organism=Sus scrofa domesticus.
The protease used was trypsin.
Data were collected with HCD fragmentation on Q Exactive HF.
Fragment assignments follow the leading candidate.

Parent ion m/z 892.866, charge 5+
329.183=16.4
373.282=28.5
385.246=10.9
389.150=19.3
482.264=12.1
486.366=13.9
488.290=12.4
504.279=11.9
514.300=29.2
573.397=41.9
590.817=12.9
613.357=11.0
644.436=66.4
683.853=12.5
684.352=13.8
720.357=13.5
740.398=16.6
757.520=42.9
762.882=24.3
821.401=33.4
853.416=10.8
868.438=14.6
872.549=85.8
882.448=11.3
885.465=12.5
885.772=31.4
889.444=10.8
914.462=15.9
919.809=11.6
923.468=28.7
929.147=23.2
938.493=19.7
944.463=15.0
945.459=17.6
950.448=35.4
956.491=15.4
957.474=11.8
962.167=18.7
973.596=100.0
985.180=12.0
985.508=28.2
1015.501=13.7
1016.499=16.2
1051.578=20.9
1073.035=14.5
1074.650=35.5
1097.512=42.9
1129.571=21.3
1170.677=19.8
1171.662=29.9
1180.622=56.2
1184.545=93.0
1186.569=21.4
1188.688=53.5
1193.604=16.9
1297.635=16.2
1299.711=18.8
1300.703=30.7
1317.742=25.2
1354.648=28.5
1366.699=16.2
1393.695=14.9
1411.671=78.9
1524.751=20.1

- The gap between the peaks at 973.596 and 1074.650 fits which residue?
  Gap 101.054: threonine (T), residue mass 101.048.

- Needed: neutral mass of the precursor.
  It comes to 4459.294 Da, via (m/z − 1.00728) × 5.

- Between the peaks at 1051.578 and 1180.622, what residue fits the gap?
  That is a gap of 129.044, so it matches glutamate (E) (residue mass 129.043).

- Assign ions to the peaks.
  373.28 [y3+ +LIK] | 486.37 [y4+ +I] | 573.40 [y5+ +S] | 644.44 [y6+ +A] | 757.52 [y7+ +L] | 872.55 [y8+ +D] | 973.60 [y9+ +T] | 1074.65 [y10+ +T] | 1188.69 [y11+ +N] | 1317.74 [y12+ +E] | 329.18 [b4+] | 514.30 [b6+ +GK] | 740.40 [b8+ +PE] | 938.49 [b10+ +PT] | 1051.58 [b11+ +I] | 1180.62 [b12+ +E] | 590.82 [b12++] | 1366.70 [b13+ +W] | 683.85 [b13++] | 944.46 [b17++] | 1073.04 [b19++ +KE] | 1129.57 [b20++ +L] | 1193.60 [b21++ +Q] | 929.15 [b25+++] | 962.17 [b26+++ +V] | 1015.50 [b27+++ +C[Carbamidomethyl]] | 1170.68 [y11-H2O+] | 1171.66 [y11-NH3+] | 1299.71 [y12-H2O+] | 1300.70 [y12-NH3+] | 385.25 [internal LASI] | 389.15 [internal C[Carbamidomethyl]VE] | 684.35 [b13++ isotope]

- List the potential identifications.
  AGISGKPEPTIEWYKDDKELQTNALVC[Carbamidomethyl]VENTTDLASILIK
Chance of being right: 0.99
Lower-ranked matches: none

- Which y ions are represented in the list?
  y3, y4, y5, y6, y7, y8, y9, y10, y11 and y12.

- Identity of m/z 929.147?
  That peak, m/z 929.147, is b25+++: the first 25 residues (AGISGKPEPTIEWYKDDKELQTNAL), charge 3+.

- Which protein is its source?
  Titin (A0A480SN35), residues 21669 to 21708; number of other genes with the same peptide: 18.